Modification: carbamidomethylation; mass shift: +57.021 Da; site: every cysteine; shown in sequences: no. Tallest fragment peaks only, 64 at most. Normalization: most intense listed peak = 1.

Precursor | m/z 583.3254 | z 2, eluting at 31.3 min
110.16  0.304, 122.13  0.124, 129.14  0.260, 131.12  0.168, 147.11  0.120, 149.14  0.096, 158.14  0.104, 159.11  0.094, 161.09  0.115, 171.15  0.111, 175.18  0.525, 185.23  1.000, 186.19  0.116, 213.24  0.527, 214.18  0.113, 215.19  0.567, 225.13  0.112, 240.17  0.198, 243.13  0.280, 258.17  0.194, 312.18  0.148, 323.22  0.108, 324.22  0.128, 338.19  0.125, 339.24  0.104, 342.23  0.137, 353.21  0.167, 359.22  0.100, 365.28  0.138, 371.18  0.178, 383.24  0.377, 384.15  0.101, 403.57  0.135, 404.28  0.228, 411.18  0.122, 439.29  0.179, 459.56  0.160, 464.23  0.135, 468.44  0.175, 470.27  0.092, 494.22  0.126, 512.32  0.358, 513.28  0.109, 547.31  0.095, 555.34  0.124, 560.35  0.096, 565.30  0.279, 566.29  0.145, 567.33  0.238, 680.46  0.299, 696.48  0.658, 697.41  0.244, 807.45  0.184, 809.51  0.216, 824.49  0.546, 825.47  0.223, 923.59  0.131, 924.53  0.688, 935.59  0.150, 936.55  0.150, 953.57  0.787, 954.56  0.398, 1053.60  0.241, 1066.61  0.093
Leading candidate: VLEQLAEAHR
Confidence: 99%
Monoisotopic mass: 1164.6251 Da
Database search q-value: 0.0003
Protein match: Uncharacterized protein (Tb03.25B21.30, Q57XK5)
Residues: 1074-1083
Order not shown by the fragments: L5-A6
Interpreted peaks:
ion	m/z
immonium H	110.16
y1-NH3	158.14
y1	175.18
a2	185.23
b2	213.24
y2	312.18
b3-H2O	324.22
b3	342.23
y3-H2O	365.28
y3	383.24
y3 M+1	384.15
b4	470.27
y4	512.32
y4 M+1	513.28
y5-H2O or b5-H2O	565.30
y6	696.48
y6 M+1	697.41
y7-NH3	807.45
y7	824.49
y7 M+1	825.47
y8	953.57
y8 M+1	954.56
y9	1066.61

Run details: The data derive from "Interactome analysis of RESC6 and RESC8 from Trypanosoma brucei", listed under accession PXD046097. The material is from Trypanosoma brucei. Digestion: trypsin. Which instrument and fragmentation? Orbitrap Fusion Lumos and HCD. The fragment scans are low resolution (about ±0.5 m/z).